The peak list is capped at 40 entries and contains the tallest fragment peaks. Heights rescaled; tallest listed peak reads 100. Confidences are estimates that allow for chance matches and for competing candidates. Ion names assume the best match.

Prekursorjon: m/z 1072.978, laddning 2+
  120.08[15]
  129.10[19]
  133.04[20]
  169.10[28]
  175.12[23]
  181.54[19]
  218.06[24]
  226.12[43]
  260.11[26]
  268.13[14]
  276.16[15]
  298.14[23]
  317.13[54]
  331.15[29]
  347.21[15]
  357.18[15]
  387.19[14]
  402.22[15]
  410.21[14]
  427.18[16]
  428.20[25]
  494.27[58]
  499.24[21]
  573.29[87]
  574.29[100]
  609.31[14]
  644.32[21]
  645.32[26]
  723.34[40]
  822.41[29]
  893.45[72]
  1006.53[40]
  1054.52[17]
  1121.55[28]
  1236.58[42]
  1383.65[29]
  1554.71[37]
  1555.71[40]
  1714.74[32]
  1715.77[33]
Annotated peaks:
* 175.12 = y1
* 347.21 = y3
* 494.27 = y4
* 609.31 = y5
* 723.34 = y6
* 822.41 = y7
* 893.45 = y8
* 1006.53 = y9
* 1121.55 = y10
* 1236.58 = y11
* 1383.65 = y12
* 1554.71 = y14
* 1714.74 = y15
* 260.11 = b2
* 317.13 = b3
* 218.06 = internal-C(cam)G
* 331.15 = internal-C(cam)GL
* 120.08 = Imm-F
* 133.04 = Imm-C(cam)
* 1555.71 = y14 isotope
Best hit: VC(cam)GLC(cam)GNFDDIAVNDFATR selected as M+1 (90%)
Matched intensity: 54%
Protein: Mucin-5AC (MUC5AC, P98088)
Protein positions: 1032-1050
Species: Homo sapiens
Observed mass: 2143.941 Da (M+1 peak)

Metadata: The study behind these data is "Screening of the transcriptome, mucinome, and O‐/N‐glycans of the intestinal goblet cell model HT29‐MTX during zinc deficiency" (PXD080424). The sample was obtained from Homo sapiens. Proteolysis: trypsin. Instrument used: Orbitrap Eclipse. Fragmentation used: HCD.